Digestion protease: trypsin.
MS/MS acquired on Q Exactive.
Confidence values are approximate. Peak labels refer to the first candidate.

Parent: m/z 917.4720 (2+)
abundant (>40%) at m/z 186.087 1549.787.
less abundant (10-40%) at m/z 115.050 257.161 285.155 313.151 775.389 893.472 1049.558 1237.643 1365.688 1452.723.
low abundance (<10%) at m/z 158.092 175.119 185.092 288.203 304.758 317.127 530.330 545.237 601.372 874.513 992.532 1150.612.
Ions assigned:
y1+	175.119
y2+	288.203
y4+	530.330
y5+	601.372
y7+	893.472
y8+	992.532
y9+	1049.558
y10+	1150.612
y11+	1237.643
y13+	1365.688
y14+	1452.723
y15+	1549.787
y15++	775.389
b1+	115.050
b2+	186.087
b3+	285.155
a2+	158.092
a3+	257.161
int(PS)	185.092
int(PSGA)	313.151
Candidate: [Carbamyl]-AAVPSGASTGVYEALELR (confidence 0.85)
Elemental formula: C79H128N22O28; Theoretical neutral mass: 1832.9268 Da; Mass error: +1.4 ppm; Intensity explained: 95%; Backbone bonds with an ion: 14 of 17; Neutral mass: 1832.929 Da; Order not shown by the fragments: G6-A7, Y12-E13, L15-E16